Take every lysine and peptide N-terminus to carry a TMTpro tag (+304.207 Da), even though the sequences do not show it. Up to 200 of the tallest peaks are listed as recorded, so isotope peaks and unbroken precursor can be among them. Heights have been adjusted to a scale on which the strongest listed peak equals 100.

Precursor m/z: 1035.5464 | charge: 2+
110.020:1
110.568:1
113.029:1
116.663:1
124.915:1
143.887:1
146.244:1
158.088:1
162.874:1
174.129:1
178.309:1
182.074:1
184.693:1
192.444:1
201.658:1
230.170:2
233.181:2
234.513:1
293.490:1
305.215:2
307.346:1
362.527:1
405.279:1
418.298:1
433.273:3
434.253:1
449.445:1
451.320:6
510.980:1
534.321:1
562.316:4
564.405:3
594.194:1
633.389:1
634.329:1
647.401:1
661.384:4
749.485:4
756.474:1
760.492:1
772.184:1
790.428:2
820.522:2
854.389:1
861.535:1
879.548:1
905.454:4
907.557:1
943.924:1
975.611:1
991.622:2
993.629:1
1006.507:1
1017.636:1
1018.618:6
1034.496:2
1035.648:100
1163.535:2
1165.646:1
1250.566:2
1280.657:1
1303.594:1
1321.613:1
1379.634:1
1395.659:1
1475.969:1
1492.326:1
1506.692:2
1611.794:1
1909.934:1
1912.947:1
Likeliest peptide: QEVEDEESAGQLK (almost certain)
Elemental formula: C75[13C]14H146N18[15N]4O33
Precursor error: +0.4 ppm
Taxon: Mus musculus
Measured neutral mass: 2069.078 Da
Residues the ladder does not order: G10-Q11
Annotated peaks: 305.215 (whole tag) | 405.279 (a(1)) | 433.273 (b(1)) | 451.320 (y(1)) | 534.321 (a(2)) | 562.316 (b(2)) | 564.405 (y(2)) | 633.389 (a(3)) | 661.384 (b(3)) | 749.485 (y(4)) | 790.428 (b(4)) | 820.522 (y(5)) | 905.454 (b(5)) | 907.557 (y(6)) | 1163.535 (b(7)) | 1165.646 (y(8)) | 1250.566 (b(8)) | 1280.657 (y(9)) | 1303.594 (b(9)-H2O) | 1321.613 (b(9)) | 1506.692 (b(11))

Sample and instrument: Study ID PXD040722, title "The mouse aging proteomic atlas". Organism of origin: Mus musculus. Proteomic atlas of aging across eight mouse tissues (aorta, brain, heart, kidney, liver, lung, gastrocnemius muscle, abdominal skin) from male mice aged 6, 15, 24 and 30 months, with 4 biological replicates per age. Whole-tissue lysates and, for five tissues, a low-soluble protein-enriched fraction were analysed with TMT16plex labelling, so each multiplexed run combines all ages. Experimental condition: strain: C57BL/6J; genotype: wild type; mixed in run: ages 6, 15, 24 and 30 months. Enzyme used for proteolysis: trypsin. Instrument for these spectra: Orbitrap Fusion Lumos.